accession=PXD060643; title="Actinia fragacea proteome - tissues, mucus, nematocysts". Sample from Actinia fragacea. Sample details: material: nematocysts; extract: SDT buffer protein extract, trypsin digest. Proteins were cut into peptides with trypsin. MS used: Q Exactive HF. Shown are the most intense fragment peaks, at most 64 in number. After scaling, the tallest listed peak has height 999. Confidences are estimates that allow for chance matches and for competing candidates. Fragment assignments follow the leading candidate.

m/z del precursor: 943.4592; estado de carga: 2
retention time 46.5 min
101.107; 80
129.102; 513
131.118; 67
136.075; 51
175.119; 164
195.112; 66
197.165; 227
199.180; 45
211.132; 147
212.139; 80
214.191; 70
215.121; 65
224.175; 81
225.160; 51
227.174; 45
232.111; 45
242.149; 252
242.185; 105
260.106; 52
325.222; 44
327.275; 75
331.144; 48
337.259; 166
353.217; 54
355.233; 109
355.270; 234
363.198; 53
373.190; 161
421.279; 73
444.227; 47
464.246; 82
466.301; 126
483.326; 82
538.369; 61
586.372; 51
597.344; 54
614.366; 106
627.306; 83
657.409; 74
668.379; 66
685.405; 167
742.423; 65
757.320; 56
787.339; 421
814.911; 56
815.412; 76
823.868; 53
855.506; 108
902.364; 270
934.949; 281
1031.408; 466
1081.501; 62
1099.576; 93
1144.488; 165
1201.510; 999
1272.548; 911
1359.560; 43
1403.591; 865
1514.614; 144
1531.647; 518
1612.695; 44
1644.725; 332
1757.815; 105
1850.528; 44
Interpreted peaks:
175.119  y1
363.198  y3
464.246  y4
627.306  y5
787.339  y6
902.364  y7
1031.408  y8
1144.488  y9
1201.510  y10
1272.548  y11
1403.591  y12
1531.647  y13
1644.725  y14
1757.815  y15
242.185  b2
355.270  b3
483.326  b4
614.366  b5
685.405  b6
742.423  b7
855.506  b8
1099.576  b10
1514.614  y13-NH3
757.320  y13-H2O(2+)
224.175  b2-H2O
225.160  b2-NH3
337.259  b3-H2O
466.301  b4-NH3
597.344  b5-NH3
668.379  b6-NH3
101.107  a1
214.191  a2
327.275  a3
586.372  a5
657.409  a6
934.949  prec-NH3(2+)
199.180  internal LL-CO
227.174  internal LL
232.111  internal QM-CO
242.149  internal LQ
260.106  internal QM
331.144  internal QMA
355.233  internal LLQ
373.190  internal LQM
444.227  internal LQMA
136.075  immonium Y
Sequences that fit:
1. KLLQMAGIEDC(+57.02)YTSTR (99%)
Calculated mass: 1884.9074 Da | Precursor mass error: -1.9 ppm | Matched intensity: 83% | Bonds covered: 14 of 15 | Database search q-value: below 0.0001 | Protein: Small ribosomal subunit protein uS5 (LOC116291172, A0A6P8HCJ6) | Position in protein: 196-211 | Neutral mass: 1884.904 Da | Residues the ladder does not order: S14-T15